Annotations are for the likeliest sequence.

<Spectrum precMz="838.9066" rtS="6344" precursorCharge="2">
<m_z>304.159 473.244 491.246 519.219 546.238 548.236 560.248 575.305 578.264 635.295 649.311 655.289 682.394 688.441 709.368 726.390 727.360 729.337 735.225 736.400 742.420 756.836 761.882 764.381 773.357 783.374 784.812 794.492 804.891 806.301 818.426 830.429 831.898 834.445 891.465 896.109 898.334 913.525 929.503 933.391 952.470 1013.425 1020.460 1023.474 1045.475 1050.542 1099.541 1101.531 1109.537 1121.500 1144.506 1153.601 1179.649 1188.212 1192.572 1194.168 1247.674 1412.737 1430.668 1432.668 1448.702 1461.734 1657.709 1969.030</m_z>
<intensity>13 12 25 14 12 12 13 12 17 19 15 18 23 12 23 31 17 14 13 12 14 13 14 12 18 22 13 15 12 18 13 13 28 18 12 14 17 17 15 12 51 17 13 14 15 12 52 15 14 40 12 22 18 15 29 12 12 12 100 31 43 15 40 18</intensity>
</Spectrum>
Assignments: 491.246 -> y4, 952.470 -> y8, 1099.541 -> y9, 1448.702 -> y11, 578.264 -> b4, 1023.474 -> b8, 473.244 -> y4-H2O, 1430.668 -> y11-H2O, 560.248 -> b4-H2O
Likeliest peptide: EVW(ox)FFGLQYQDTK 0.40 / something else 0.60

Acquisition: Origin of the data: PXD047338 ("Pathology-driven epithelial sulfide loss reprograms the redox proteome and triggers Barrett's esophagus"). The origin of the sample is Homo sapiens. The sample: material: esophageal biopsy. The peptides come from proteins digested with trypsin. The data come from timsTOF Pro 2.